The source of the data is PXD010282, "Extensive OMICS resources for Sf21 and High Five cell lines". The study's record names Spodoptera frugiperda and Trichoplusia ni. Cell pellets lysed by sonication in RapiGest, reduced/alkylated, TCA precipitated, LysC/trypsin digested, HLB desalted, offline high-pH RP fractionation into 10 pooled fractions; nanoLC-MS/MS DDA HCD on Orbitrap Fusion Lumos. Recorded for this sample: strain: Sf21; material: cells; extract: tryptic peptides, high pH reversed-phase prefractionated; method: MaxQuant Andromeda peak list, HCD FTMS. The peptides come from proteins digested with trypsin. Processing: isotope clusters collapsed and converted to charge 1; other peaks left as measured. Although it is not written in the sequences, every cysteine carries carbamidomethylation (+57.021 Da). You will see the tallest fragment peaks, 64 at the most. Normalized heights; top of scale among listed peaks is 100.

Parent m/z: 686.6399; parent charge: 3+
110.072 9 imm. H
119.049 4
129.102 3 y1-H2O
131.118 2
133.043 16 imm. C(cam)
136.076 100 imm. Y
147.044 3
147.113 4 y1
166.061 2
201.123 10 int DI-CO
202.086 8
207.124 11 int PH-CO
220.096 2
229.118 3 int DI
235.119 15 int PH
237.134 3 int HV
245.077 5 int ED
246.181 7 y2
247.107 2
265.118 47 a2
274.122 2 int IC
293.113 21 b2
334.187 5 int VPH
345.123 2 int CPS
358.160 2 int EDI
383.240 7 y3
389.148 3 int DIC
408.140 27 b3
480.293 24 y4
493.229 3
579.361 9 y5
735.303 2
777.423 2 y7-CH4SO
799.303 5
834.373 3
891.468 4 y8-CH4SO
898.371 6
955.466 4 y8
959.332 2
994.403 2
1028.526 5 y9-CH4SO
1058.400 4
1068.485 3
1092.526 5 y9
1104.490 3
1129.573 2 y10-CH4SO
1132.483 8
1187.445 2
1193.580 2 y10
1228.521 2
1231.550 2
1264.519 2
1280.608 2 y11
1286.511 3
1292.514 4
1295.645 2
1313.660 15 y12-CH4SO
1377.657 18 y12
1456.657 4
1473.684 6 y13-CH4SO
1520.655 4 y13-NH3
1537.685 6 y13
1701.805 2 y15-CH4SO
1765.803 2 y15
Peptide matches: {"YEDICPSTHNM(+15.99)DVPHVK": "near certain"}
Molecular formula: C87H132N24O30S2; Calculated monoisotopic mass: 2056.8983 Da; Precursor error: -0.2 ppm; Intensity explained: 83%; Bond coverage: 13 of 16; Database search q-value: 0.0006; From protein: Eukaryotic translation initiation factor 5A (eIF-5A, P62925); Location: 71-87; Observed mass: 2056.898 Da; Residues whose order the peaks leave open: Y1-E2, N10-D12